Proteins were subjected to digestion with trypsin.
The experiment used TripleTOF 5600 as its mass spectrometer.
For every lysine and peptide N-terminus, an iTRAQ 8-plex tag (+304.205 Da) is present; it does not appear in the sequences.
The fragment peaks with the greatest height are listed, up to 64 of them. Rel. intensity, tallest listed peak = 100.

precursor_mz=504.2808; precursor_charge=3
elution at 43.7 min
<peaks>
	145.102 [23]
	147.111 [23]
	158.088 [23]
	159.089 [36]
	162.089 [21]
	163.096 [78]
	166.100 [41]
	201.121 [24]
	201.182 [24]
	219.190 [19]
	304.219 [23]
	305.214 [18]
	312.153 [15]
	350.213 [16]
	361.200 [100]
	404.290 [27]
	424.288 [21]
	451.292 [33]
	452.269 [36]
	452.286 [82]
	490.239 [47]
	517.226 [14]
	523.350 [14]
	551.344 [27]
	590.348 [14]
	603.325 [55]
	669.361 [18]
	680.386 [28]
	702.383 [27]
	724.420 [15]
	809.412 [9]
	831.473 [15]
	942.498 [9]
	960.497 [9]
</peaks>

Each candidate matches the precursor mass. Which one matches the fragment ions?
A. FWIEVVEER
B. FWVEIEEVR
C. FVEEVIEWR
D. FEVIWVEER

The answer is C.

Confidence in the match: probable
Peak identities:
159.089  imm W
305.214  intact tag
361.200  y2
424.288  a1
452.286  b1
490.239  y3
523.350  a2
551.344  b2
603.325  y4
680.386  b3
702.383  y5
960.497  y7